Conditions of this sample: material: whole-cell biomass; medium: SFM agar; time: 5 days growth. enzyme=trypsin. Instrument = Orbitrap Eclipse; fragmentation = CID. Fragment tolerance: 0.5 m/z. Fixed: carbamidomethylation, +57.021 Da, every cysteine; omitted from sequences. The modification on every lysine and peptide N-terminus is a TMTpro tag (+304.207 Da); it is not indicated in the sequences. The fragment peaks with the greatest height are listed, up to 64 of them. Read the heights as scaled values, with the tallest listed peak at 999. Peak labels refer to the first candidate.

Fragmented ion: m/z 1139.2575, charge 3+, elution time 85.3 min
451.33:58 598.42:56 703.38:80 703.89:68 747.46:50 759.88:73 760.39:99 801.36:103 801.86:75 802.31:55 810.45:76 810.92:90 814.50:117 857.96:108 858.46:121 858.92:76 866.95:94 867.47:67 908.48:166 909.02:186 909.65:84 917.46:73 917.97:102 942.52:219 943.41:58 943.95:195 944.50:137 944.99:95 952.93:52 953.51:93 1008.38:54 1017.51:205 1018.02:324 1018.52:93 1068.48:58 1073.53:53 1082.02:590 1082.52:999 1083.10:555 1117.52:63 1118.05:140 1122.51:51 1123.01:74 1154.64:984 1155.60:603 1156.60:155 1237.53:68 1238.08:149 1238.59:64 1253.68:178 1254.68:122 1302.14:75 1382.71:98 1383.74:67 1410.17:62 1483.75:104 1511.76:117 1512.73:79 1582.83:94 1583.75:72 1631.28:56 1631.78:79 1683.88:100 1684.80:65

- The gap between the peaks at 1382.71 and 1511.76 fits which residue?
  Taking the difference yields 129.05, in agreement with glutamate (E), residue mass 129.04.

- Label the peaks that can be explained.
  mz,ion
451.33,y1
598.42,y2
814.50,y4
942.52,y6
1154.64,y8
1253.68,y9
1382.71,y10
1511.76,y11
1582.83,y12
1683.88,y13
747.46,b4
703.38,b9++
760.39,b10++
810.92,b11++
866.95,b12++
917.97,b13++
953.51,b14++
1018.02,b15++
1082.52,b16++
1238.08,b19++
1302.14,b21++
1410.17,b23++
857.96,b12-H2O++
908.48,b13-H2O++
943.95,b14-H2O++
943.41,y6 isotope
1155.60,y8 isotope
1254.68,y9 isotope
1383.74,y10 isotope
1512.73,y11 isotope
1583.75,y12 isotope
1684.80,y13 isotope

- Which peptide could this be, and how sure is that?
  LTVETCPHYLTLTAEEVPDGASEFK 99%

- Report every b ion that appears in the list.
  b4, b9, b10, b11, b12, b13, b14, b15, b16, b19, b21 and b23.